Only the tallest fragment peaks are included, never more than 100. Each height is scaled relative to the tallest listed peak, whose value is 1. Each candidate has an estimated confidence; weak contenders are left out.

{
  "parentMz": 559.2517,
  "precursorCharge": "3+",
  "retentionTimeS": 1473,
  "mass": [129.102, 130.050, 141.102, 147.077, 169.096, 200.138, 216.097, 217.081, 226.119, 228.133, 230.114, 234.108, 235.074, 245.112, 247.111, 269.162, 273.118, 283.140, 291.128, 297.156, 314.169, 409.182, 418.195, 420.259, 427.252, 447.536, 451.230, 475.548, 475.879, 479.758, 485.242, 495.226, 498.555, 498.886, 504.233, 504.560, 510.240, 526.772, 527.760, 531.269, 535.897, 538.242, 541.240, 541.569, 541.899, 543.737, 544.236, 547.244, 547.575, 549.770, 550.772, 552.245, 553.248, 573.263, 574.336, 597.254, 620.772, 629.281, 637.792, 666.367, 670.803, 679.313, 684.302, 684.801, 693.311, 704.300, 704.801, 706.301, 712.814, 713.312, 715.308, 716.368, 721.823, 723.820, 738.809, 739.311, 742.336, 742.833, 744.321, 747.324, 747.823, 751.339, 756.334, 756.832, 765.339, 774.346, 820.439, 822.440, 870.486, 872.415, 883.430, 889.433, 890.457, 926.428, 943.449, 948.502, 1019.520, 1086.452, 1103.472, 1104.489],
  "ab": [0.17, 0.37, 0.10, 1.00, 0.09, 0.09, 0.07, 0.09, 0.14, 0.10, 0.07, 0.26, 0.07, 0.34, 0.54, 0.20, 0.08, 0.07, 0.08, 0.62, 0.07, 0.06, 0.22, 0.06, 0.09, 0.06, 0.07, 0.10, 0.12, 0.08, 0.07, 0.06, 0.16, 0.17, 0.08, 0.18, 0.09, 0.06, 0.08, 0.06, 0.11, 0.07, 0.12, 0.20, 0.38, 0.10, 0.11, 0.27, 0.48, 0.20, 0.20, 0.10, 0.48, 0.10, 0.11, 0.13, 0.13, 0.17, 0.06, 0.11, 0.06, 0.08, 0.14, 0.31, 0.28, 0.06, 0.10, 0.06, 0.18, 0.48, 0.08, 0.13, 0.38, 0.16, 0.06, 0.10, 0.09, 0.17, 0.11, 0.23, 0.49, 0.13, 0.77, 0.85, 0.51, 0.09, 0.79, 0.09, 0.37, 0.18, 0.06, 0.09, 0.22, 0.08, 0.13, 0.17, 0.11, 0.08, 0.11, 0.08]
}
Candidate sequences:
- QTWSRFHC[+57.0215]PGQGSQ [0.99]
Molecular formula: C71H102N24O22S
Error: +0.7 ppm
Share of listed intensity explained: 42%
Bonds covered: 8 of 13
Observed mass: 1674.733 Da
Order not shown by the fragments: W3-H7, P9-G10
Peaks accounted for: {"y1": 147.077, "y2": 234.108, "y3": 291.128, "y6": 573.263, "y12^2": 723.820, "y13^2": 774.346, "b2": 230.114, "b7": 943.449, "b8^2": 552.245, "b10^2": 629.281, "b11^2": 693.311, "b12^2": 721.823, "b13^2": 765.339, "y1-NH3": 130.050, "y2-H2O": 216.097, "y2-NH3": 217.081, "y3-H2O": 273.118, "y12-NH3^2": 715.308, "b7-NH3": 926.428, "b8-NH3": 1086.452, "b8-NH3^2": 543.737, "b10-NH3^2": 620.772, "b11-H2O^2": 684.302, "b11-NH3^2": 684.801, "b12-H2O^2": 712.814, "b12-NH3^2": 713.312, "b13-H2O^2": 756.334, "b13-NH3^2": 756.832, "p-H2O^3": 553.248, "int PGQ": 283.140, "int TWSR": 531.269, "b8-NH3^2 M+1": 544.236}

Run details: Conditions of this sample: run type: standard. Fragmentation | HCD. The peptides are synthetic standards.